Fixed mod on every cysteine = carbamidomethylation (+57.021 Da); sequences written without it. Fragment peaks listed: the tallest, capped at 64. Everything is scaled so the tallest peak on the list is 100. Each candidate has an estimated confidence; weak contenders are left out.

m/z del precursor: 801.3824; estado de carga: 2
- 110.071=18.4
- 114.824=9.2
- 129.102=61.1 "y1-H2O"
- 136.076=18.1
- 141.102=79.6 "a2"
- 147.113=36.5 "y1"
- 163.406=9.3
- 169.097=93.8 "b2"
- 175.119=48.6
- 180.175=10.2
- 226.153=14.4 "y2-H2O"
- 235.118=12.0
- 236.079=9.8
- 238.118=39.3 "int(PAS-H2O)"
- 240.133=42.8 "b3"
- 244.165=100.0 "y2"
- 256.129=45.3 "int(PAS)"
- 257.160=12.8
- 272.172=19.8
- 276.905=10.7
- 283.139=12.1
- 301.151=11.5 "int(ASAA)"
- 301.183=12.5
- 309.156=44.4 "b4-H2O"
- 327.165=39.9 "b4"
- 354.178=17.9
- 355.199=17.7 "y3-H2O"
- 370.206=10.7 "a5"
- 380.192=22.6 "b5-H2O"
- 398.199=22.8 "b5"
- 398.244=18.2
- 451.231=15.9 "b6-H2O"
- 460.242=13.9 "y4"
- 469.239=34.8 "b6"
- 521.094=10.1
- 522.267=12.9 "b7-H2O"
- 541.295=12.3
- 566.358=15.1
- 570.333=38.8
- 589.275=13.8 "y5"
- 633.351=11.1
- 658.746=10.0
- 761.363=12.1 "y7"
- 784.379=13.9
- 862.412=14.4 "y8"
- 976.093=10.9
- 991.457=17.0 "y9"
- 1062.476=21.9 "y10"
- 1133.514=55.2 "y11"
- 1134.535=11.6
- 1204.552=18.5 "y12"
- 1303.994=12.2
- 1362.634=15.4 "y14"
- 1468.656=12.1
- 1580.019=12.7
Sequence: APASAAAAETATESEPK
Conf.: high
Mods: none; Formula: C66H108N18O28; Error: -4.9 ppm; Matched intensity: 69%; Cleavages seen: 13 of 16; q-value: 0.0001; Protein: SAP domain-containing protein (NCU11259, A7UWA9); Protein positions: 85-101; Taxon: Neurospora crassa; Stretches of unproven order: A1-P2, A11-T12, S14-E15

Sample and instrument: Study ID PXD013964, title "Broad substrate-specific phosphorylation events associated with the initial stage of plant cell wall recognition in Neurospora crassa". The sample was taken from Neurospora crassa. Recorded for this sample: strain: FGSC 2489; genotype: wild type; medium: Vogel's salts, pre-grown on 2% sucrose; treatment: glucomannodextrins; dose: 2 mM; time: 2 minute. Digestion protease: trypsin. Which instrument? Q Exactive.